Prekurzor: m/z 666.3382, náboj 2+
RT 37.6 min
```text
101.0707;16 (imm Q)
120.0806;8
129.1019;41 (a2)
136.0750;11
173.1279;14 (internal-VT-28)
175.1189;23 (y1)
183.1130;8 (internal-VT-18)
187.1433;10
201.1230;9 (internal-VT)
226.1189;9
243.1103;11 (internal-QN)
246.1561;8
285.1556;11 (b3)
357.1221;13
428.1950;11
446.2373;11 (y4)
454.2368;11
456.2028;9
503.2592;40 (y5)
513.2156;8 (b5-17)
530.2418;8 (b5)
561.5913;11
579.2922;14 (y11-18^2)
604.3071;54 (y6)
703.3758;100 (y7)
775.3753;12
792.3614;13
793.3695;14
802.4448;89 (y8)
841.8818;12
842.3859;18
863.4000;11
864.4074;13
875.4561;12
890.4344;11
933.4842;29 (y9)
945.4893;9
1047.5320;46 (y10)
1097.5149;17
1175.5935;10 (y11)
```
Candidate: GVQNMVVTGPSSR [0.99]
Mods: none | Elemental formula: C54H94N18O19S | Monoisotopic mass: 1330.6663 Da | Share of listed intensity explained: 69% | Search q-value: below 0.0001 | Measured neutral mass: 1330.662 Da | Residues whose order the peaks leave open: G1-V2, P10-S12

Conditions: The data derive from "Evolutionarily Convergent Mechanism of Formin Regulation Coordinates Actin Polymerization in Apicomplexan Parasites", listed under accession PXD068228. The biological source of the sample is Toxoplasma gondii ME49. Sample details: strain: ME49; extract: in-gel tryptic digest. Digestion protease: trypsin. The data come from Orbitrap Eclipse.